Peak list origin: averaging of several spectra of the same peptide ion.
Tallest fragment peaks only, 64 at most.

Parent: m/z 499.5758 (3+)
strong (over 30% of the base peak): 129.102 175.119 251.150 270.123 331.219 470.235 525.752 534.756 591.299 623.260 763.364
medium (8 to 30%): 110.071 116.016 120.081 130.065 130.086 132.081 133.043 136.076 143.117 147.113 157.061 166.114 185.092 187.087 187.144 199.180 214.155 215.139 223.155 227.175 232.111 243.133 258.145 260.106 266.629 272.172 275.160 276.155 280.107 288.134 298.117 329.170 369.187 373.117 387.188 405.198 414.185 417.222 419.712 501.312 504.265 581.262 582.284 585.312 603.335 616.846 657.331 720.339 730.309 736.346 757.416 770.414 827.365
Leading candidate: no peptide assigned

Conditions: This one is from Escherichia coli. Fragmentation mode: HCD.